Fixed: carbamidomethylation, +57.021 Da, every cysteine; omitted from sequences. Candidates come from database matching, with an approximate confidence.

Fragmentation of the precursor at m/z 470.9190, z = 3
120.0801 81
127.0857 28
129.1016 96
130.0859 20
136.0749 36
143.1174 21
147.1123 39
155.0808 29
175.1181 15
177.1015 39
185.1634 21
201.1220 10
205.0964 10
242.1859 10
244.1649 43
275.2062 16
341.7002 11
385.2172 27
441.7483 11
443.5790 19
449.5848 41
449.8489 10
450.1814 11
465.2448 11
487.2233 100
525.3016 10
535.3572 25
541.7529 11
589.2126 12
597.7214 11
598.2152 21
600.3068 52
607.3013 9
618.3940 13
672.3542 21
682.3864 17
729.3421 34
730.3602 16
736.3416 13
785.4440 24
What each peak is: 120.0801 -> immonium F, 129.1016 -> y1-H2O, 130.0859 -> y1-NH3, 147.1123 -> y1, 275.2062 -> y2, 341.7002 -> y5++, 449.5848 -> p-CH4SO+++, 465.2448 -> p-NH3+++, 487.2233 -> b4, 535.3572 -> y4, 600.3068 -> b5, 618.3940 -> y5-CH4SO, 682.3864 -> y5, 729.3421 -> b6
Plausible peptides:
#1 NRTDLEM(+15.99)FLKK (very high, 99%)
Modified residues: oxidation on M7; Calculated monoisotopic mass: 1409.7337 Da; Error: +1.1 ppm; Share of listed intensity explained: 53%; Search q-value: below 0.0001; Precursor neutral mass: 1409.735 Da; Residues whose order the peaks leave open: N1-D4, F8-L9

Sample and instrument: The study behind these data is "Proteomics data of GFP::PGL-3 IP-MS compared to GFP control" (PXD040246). The sample is from Caenorhabditis elegans. Digestion of the proteins employed trypsin. The measurements used Orbitrap Exploris 480 as the mass spectrometer and HCD for fragmentation.